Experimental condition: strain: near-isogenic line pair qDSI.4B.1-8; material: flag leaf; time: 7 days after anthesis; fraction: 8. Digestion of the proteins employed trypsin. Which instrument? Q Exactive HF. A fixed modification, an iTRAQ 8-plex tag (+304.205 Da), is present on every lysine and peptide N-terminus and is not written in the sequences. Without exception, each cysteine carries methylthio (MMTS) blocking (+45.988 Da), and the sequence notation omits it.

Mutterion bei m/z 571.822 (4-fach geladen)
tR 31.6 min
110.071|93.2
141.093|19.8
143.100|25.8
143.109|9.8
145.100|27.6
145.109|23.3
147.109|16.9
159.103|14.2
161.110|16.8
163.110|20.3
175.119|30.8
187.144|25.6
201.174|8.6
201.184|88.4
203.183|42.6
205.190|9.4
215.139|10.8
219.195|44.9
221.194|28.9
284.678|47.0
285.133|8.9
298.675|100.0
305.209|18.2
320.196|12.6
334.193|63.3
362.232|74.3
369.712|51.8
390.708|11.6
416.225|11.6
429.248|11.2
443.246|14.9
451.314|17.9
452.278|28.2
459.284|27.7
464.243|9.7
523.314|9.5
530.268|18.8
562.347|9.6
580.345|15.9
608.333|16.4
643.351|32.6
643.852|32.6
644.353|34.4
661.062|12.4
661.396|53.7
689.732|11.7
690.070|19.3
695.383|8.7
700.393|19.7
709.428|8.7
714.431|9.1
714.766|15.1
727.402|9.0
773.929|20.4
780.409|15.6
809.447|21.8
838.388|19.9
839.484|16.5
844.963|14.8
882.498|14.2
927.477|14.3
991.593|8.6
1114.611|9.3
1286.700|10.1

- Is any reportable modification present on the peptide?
  No reportable modification.

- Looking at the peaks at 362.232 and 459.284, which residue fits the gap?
  gap=97.052; residue=proline (P); residue mass=97.053

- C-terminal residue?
  Arginine (R)

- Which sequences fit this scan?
  GPHAAFLATSQEYKR (prob. 99%)

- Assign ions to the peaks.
  110.071 [imm. H], 175.119 [y1], 298.675 [b3^2+], 305.209 [intact tag], 334.193 [b4^2+], 362.232 [b1], 369.712 [b5^2+], 443.246 [b6^2+], 459.284 [b2], 608.333 [y7^2+], 643.852 [y8^2+], 644.353 [y8^2+ iso1], 700.393 [y9^2+], 773.929 [y10^2+], 809.447 [y11^2+], 844.963 [y12^2+], 882.498 [y4-17], 1114.611 [y6], 1286.700 [y8]

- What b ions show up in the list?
  b1, b2, b3, b4, b5 and b6.

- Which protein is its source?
  Glycine cleavage system P protein (LOC123070375, A0A9R1JUM5), residues 340 to 354 (not unique: other genes encoding it, 2).

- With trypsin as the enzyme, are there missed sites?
  Yes; the enzyme missed 1, after K14.

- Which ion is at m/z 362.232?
  The ion observed at m/z 362.232 is b1. It represents the first residue (G), charge 1+.